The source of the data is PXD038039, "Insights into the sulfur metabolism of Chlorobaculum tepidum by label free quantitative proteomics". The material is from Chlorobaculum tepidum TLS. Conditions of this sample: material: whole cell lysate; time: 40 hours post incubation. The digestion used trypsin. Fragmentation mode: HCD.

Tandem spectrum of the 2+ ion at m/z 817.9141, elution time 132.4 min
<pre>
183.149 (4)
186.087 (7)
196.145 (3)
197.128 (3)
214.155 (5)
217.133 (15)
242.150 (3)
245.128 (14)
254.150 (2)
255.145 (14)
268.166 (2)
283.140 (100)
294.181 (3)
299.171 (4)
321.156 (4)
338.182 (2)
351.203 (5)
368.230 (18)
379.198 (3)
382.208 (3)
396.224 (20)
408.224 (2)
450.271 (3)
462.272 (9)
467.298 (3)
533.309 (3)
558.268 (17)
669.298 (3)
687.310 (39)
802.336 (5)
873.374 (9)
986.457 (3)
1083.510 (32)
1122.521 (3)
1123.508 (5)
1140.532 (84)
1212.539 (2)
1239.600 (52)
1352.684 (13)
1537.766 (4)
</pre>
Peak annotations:
ion	m/z
internal GQ	186.087
internal QI-CO	214.155
internal QI	242.150
internal VGP	254.150
a3	255.145
internal GPI	268.166
b3	283.140
internal GQI	299.171
y2-NH3	321.156
y2	338.182
a4	368.230
b4-NH3	379.198
b4	396.224
y4	558.268
y5-H2O	669.298
y5	687.310
y6	802.336
y7	873.374
y8	986.457
y9	1083.510
y10-H2O	1122.521
y10-NH3	1123.508
y10	1140.532
y11	1239.600
y12	1352.684
y14	1537.766
First choice: PGQIVGPIADEGYYR - 0.99
Modifications: none
Calculated monoisotopic mass: 1633.8100 Da
Mass error: +2.2 ppm
Matched intensity: 86%
Cleavages seen: 11 of 14
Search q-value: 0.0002
Protein: Peptidyl-prolyl cis-trans isomerase, PpiC-type (CT0203, Q8KFW7)
Protein positions: 318-332
Precursor neutral mass: 1633.814 Da
Order not fixed by the main ion series: G2-Q3, G12-Y13, Y14-R15